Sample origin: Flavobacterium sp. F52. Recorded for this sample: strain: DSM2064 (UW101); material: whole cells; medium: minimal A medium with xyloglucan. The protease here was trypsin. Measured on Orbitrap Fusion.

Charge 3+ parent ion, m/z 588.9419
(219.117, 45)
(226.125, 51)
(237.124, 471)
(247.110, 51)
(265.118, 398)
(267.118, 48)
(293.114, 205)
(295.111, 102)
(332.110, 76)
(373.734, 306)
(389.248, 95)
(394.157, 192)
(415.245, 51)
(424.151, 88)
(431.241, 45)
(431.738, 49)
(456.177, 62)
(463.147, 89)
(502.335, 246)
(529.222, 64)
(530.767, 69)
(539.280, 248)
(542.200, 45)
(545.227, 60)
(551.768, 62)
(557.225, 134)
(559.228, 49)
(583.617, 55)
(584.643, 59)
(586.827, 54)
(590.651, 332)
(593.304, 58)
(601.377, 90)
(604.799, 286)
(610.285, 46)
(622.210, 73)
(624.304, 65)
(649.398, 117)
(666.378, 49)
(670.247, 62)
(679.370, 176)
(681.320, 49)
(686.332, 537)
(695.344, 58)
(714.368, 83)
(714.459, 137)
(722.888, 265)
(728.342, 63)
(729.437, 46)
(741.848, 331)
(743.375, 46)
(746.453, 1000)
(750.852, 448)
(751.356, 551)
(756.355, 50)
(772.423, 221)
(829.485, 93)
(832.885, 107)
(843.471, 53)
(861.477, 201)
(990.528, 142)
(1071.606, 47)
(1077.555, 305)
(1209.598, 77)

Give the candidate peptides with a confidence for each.
#1 TYEYMSEDPFLNKK	99%

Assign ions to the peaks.
a2 = 237.124; b2-18 = 247.110; b2 = 265.118; internal YE = 293.114; internal YM = 295.111; internal SED = 332.110; y6^2 = 373.734; y3 = 389.248; b3 = 394.157; internal EYM = 424.151; y7^2 = 431.241; internal YEY = 456.177; internal MSED = 463.147; y4 = 502.335; y9-17^2 = 530.767; y9^2 = 539.280; b4 = 557.225; y10^2 = 604.799; y5 = 649.398; b5-18 = 670.247; y11^2 = 686.332; y6-17 = 729.437; y12-18^2 = 741.848; y6 = 746.453; y12^2 = 750.852; y12^2+i = 751.356; y7-18 = 843.471; y7 = 861.477; y8 = 990.528; y9 = 1077.555

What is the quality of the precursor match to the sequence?
Taking 588.9432 as the calculated m/z, the error equals -2.1 ppm.